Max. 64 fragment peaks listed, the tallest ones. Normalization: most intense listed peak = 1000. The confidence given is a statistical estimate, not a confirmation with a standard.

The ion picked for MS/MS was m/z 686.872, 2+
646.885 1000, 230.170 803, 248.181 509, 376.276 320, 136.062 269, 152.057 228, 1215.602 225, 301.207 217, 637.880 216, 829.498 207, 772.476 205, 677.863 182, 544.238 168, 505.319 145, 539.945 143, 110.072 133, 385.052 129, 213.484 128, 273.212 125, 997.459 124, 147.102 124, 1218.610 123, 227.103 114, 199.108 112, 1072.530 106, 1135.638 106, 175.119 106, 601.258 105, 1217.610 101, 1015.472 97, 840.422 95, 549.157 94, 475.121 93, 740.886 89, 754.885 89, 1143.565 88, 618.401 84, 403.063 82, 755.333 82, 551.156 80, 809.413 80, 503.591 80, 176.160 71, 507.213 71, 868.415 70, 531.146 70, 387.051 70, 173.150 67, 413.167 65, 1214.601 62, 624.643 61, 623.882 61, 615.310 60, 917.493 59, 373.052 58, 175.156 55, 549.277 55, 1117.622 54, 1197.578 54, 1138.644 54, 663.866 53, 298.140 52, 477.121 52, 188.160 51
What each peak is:
230.170,intact tag
273.212,a1
301.207,b1
376.276,y1
505.319,y2
544.238,b2
601.258,b3
618.401,y3
637.880,precursor-H3PO4++
677.863,precursor-H2O++
755.333,b5
772.476,y5
829.498,y6
840.422,a6
868.415,b6
997.459,b7
1072.530,y7
Shortlist:
- [+229.1629]-AY[+79.9663]GPGLEK[+229.1629]: 0.99
Modified residues: a TMT 6/10/11-plex tag on the N-terminus, phosphorylation on Y2 and a TMT 6/10/11-plex tag on K8
Cleavages seen: 6 of 7
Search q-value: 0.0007
Source protein: Filamin-B (FLNB, O75369)
Residues: 650-657
Species: Homo sapiens
Residues the ladder does not order: P4-G5

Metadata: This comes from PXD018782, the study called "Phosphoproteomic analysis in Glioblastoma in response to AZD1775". Species of origin: Homo sapiens. Conditions of this sample: strain: patient-derived xenograft line GBM22; material: glioblastoma xenograft tumour tissue; health: glioblastoma; method: TMT6plex labelling. Proteins were cut into peptides with trypsin. Method used for fragmentation: HCD.